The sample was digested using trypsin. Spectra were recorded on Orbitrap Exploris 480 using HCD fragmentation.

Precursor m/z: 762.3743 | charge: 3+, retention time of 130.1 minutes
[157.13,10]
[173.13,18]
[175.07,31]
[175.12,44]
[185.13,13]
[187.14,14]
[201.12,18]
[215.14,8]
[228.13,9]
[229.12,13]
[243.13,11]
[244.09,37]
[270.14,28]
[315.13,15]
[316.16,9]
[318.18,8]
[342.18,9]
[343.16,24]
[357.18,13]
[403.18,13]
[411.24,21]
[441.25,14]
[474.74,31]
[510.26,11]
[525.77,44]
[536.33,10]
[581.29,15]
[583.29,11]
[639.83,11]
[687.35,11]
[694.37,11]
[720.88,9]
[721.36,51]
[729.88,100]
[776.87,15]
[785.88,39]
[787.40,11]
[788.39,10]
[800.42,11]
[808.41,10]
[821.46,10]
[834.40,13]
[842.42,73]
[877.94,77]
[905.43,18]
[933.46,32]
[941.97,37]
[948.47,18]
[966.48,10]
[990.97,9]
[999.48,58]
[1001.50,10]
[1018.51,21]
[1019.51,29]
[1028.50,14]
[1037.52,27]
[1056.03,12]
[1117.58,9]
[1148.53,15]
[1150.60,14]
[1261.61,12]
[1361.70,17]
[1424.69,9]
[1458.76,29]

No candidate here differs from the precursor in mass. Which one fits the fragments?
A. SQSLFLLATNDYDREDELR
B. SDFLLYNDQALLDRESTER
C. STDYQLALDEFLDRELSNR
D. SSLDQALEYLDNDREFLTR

SSLDQALEYLDNDREFLTR, labeled D.

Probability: 99%
Peaks accounted for: [(157.13, "AL-CO internal"), (173.13, "SL-CO internal"), (175.07, "b2"), (175.12, "y1"), (185.13, "AL internal"), (187.14, "LT-CO internal"), (201.12, "SL internal"), (215.14, "LT internal"), (229.12, "LD internal"), (243.13, "LE internal"), (244.09, "DQ internal"), (270.14, "b3-H2O"), (315.13, "DQA internal"), (343.16, "LDN internal"), (357.18, "LDQ internal"), (403.18, "b4"), (411.24, "y6²⁺"), (525.77, "y8²⁺"), (536.33, "y4"), (583.29, "y9²⁺"), (639.83, "y10²⁺"), (721.36, "y11²⁺"), (776.87, "y12-H2O²⁺"), (785.88, "y12²⁺"), (821.46, "y6"), (842.42, "y13²⁺"), (877.94, "y14²⁺"), (933.46, "y15-NH3²⁺"), (941.97, "y15²⁺"), (990.97, "y16-NH3²⁺"), (999.48, "y16²⁺"), (1056.03, "y17²⁺"), (1148.53, "y9-NH3"), (1261.61, "y10-NH3"), (1424.69, "y11-NH3")]